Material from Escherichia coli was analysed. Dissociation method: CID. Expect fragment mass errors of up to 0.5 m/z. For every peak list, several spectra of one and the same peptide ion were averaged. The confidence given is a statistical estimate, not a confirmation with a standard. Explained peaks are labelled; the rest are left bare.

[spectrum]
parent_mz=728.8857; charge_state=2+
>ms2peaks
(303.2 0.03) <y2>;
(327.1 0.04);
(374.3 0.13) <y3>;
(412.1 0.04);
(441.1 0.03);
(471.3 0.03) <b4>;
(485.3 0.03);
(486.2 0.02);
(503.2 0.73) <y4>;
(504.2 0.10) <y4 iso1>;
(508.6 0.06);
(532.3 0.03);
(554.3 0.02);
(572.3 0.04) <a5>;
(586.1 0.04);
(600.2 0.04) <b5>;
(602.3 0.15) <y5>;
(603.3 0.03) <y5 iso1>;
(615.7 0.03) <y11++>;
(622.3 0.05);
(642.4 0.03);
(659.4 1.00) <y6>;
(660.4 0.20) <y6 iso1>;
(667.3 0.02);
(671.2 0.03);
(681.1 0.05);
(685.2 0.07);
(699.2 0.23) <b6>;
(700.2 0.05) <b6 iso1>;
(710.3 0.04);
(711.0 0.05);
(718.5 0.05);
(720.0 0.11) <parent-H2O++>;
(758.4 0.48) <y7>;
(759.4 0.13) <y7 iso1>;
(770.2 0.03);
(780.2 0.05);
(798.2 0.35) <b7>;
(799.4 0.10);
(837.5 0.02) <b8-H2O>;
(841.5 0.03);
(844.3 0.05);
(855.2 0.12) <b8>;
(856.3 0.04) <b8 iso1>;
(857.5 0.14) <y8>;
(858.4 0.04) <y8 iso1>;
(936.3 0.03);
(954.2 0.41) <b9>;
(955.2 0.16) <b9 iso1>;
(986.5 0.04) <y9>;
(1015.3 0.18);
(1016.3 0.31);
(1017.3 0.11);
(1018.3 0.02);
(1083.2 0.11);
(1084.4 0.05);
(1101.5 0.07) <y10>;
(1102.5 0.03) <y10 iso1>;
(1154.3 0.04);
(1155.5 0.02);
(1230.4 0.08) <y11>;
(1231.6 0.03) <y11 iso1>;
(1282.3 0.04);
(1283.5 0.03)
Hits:
1. ILEDEVVGVEAQR (99%)
Mods: none
Elemental formula: C62H105N17O23
Theoretical neutral mass: 1455.7569 Da
Share of listed intensity explained: 72%
Backbone bonds with an ion: 10 of 12
Protein: Methionine synthase (metH, P13009)
Stretches of unproven order: Q12-R13